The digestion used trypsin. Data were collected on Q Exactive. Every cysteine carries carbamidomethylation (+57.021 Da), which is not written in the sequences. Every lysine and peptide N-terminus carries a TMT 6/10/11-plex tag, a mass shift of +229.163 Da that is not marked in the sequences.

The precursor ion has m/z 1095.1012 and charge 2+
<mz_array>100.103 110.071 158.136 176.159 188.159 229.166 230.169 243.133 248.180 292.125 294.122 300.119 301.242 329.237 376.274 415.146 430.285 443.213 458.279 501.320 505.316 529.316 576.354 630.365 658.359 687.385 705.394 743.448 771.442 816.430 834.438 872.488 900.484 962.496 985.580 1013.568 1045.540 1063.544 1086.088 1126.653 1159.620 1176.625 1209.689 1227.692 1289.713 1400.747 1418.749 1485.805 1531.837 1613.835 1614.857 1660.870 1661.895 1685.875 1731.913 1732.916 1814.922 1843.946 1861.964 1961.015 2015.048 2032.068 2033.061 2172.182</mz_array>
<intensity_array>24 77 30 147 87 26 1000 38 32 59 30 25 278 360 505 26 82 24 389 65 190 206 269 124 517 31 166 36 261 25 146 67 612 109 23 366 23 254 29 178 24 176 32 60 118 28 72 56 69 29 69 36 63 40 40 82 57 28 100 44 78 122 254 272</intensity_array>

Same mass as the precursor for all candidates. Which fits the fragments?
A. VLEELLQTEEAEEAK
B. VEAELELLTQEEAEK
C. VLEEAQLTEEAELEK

B, VEAELELLTQEEAEK. Matched b and y fragment ions: 5 for A, 23 for B and 5 for C.

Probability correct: 99%
Peaks accounted for: 230.169 (cleaved tag) | 243.133 (internal-EL) | 301.242 (a1) | 329.237 (b1) | 376.274 (y1) | 430.285 (a2) | 443.213 (internal-EAEL) | 458.279 (b2) | 501.320 (a3) | 505.316 (y2) | 529.316 (b3) | 576.354 (y3) | 630.365 (a4) | 658.359 (b4) | 687.385 (y4-H2O) | 705.394 (y4) | 743.448 (a5) | 771.442 (b5) | 816.430 (y5-H2O) | 834.438 (y5) | 872.488 (a6) | 900.484 (b6) | 962.496 (y6) | 985.580 (a7) | 1013.568 (b7) | 1045.540 (y7-H2O) | 1063.544 (y7) | 1086.088 (parent-H2O^2+) | 1126.653 (b8) | 1176.625 (y8) | 1209.689 (b9-H2O) | 1227.692 (b9) | 1289.713 (y9) | 1400.747 (y10-H2O) | 1418.749 (y10) | 1531.837 (y11) | 1613.835 (b12) | 1660.870 (y12) | 1731.913 (y13) | 1732.916 (y13 isotope) | 1843.946 (y14-NH3)